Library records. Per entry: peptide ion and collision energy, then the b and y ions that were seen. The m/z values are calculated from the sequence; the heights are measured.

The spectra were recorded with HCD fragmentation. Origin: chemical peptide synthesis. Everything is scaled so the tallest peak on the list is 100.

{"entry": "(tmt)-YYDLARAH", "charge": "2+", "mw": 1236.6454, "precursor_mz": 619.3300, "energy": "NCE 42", "mzs": [156.077,227.114,383.215,393.234,454.252,506.277,556.297,567.336,671.324,682.363,784.408,845.426,855.445], "intensities": [58,25,3,27,6,14,15,40,100,5,31,10,21], "label": ["y1","y2","y3","b1","y4","b6^2","b2","y5","b3","y6","b4","y7","b5"]}

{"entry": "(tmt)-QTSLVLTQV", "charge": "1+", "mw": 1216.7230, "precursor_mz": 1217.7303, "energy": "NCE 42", "mzs": [358.229,459.276,546.308,659.393,758.461,871.545], "intensities": [55,40,100,55,20,3], "label": ["b1","b2","b3","b4","b5","b6"]}

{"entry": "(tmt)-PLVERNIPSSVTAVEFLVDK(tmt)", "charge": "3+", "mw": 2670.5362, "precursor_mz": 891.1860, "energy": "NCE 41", "mzs": [376.276,412.763,440.307,469.785,491.303,539.375,590.371,618.369,661.885,703.455,711.419,761.943,797.462,846.996,850.524,911.517,979.566,1051.646], "intensities": [100,6,8,9,28,7,31,6,15,17,17,32,29,17,14,33,9,8], "label": ["y1","b5^2","b2","b6^2","y2","b3","y3","b9^2","b10^2","y4","b11^2","b12^2","b13^2","b14^2","y5","b15^2","y6","b7"]}

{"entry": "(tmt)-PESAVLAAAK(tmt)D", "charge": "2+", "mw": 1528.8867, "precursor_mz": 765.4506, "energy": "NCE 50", "mzs": [456.266,491.303,543.298,562.340,614.335,633.377,704.414,713.403,817.498,826.487,897.524,968.561], "intensities": [73,16,90,10,100,10,8,60,3,29,13,4], "label": ["b2","y2","b3","y3","b4","y4","y5","b5","y6","b6","b7","b8"]}

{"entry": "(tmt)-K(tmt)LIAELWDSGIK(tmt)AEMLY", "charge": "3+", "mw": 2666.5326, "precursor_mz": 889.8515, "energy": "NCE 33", "mzs": [182.081,295.165,350.760,407.302,442.820,507.342,563.884,656.923,714.437,757.953,786.464,843.006,983.543,1013.676,1021.635,1057.153,1121.674,1126.760,1153.649,1187.195,1240.681,1243.737,1312.839,1355.708,1541.787], "intensities": [7,9,11,25,20,87,100,23,81,17,29,9,23,20,13,7,23,12,10,21,19,8,6,20,11], "label": ["y1","y2","b2^2","b3^2","b4^2","b5^2","b6^2","b7^2","b8^2","b9^2","b10^2","b11^2","y6","b5","b12^2","b13^2","b14^2","b6","y8","b15^2","y9","b16^2","b7","y10","y11"]}

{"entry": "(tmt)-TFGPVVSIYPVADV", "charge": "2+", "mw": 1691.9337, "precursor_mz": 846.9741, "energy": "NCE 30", "mzs": [118.086,233.113,304.150,331.218,478.286,500.271,535.308,663.335,731.429,830.497,917.529,1030.613,1193.677,1389.798], "intensities": [5,5,8,4,9,100,11,33,40,43,69,79,100,5], "label": ["y1","y2","y3","b1","b2","y5","b3","y6","b5","b6","b7","b8","b9","b11"]}

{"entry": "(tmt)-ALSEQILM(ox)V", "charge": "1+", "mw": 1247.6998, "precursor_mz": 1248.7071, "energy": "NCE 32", "mzs": [265.122,301.207,378.206,414.291,501.323,630.366,758.425,871.509,984.593,1131.628], "intensities": [4,17,3,22,15,38,100,80,61,8], "label": ["y2","b1","y3","b2","b3","b4","b5","b6","b7","b8"]}